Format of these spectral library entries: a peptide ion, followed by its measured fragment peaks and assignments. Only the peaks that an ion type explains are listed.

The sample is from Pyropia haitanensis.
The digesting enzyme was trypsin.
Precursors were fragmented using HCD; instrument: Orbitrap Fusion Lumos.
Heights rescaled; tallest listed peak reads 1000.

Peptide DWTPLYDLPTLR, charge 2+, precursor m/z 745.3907
274.116[256] (a2) | 302.115[280] (b2) | 486.307[130] (y4) | 544.304[97] (y9(2+)) | 586.325[104] (y10-NH3(2+)) |
599.390[488] (y5) | 714.414[239] (y6) | 877.489[475] (y7) | 990.572[304] (y8) | 1087.616[1000] (y9) |
1188.671[125] (y10)
Assignment confidence: 0.99

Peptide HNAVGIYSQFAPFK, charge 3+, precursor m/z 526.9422
136.075[1000] (Y immonium) | 147.113[133] (y1) | 216.101[107] (int. SQ) | 217.134[86] (int. PF-CO) | 245.128[72] (int. PF) |
251.104[83] (int. YS) | 252.110[243] (b2) | 323.149[123] (b3) | 391.236[934] (y3) | 422.211[150] (b4) |
462.267[270] (y4) | 479.239[778] (b5) | 564.327[173] (a6) | 575.305[139] (b6-NH3) | 592.323[994] (b6) |
609.342[322] (y5) | 720.376[131] (y6-NH3) | 737.401[140] (y6) | 755.380[248] (b7) | 824.436[552] (y7) |
970.481[118] (b9) | 987.511[194] (y8)
Assignment confidence: 0.99

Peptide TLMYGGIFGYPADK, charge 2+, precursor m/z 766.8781
129.102[88] (y1-H2O) | 136.076[131] (Y immonium) | 147.113[86] (y1) | 187.144[829] (a2) | 215.139[688] (b2) |
262.143[96] (y2) | 284.127[108] (int. PAD) | 333.177[47] (y3) | 346.180[132] (b3) | 412.223[75] (y4-H2O) |
430.231[1000] (y4) | 481.244[44] (int. IFGY) | 593.291[121] (y5) | 605.270[59] (b6-H2O) | 650.321[216] (y6) |
758.351[61] (parent-NH3(2+)) | 797.387[270] (y7) | 967.485[121] (y9) | 1024.509[555] (y10) | 1187.573[397] (y11) |
1318.611[220] (y12)
Assignment confidence: 0.99

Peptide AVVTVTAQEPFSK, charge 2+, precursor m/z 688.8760
143.118[385] (a2) | 171.112[383] (b2) | 173.128[169] (int. VT-CO) | 199.144[260] (int. VV) | 201.124[219] (int. VT) |
234.147[127] (y2) | 270.182[141] (b3) | 353.220[421] (b4-H2O) | 371.224[93] (b4) | 478.268[778] (y4) |
589.299[146] (y5-H2O) | 607.308[139] (y5) | 735.369[144] (y6) | 806.412[331] (y7) | 907.459[1000] (y8) |
1006.526[303] (y9) | 1107.586[531] (y10)
Assignment confidence: 0.99